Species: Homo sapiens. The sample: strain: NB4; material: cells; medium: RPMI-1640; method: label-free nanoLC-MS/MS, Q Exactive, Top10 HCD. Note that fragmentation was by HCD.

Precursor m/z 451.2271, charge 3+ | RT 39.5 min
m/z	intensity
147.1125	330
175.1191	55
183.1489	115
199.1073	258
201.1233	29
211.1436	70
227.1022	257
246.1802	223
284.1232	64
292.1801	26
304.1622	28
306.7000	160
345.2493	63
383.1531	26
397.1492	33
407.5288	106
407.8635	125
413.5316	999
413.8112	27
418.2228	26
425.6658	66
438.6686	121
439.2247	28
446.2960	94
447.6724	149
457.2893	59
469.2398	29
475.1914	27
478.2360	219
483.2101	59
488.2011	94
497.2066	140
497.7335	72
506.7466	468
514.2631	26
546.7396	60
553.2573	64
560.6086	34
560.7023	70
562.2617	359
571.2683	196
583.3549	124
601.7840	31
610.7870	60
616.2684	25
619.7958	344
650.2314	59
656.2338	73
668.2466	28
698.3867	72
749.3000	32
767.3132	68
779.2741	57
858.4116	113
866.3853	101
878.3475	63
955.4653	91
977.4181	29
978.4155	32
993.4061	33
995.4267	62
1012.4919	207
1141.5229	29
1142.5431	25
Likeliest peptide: LPEGPC[+57.0215]DHTVVK
Reliability: very high
Mods: carbamidomethylation on C6; Elemental formula: C58H94N16O19S; Theoretical neutral mass: 1350.6602 Da; Bond coverage: 11 of 11; Protein match: Superkiller complex protein 2 (SKIC2, Q15477); Position in protein: 908-919; Species: Homo sapiens; Neutral mass: 1350.659 Da; Order not shown by the fragments: none
Fragment assignments:
147.1125  y1
183.1489  a2
199.1073  int(PE-CO)
201.1233  int(TV)
211.1436  b2
227.1022  int(PE)
246.1802  y2
284.1232  int(PEG)
292.1801  y5++
345.2493  y3
413.5316  y11+++
446.2960  y4
478.2360  y8++
506.7466  y9++
562.2617  y10-H2O++
571.2683  y10++
583.3549  y5
610.7870  y11-H2O++
619.7958  y11++
656.2338  int(PEGPC[+57.0215]D)
698.3867  y6
858.4116  y7
955.4653  y8
1012.4919  y9
1141.5229  y10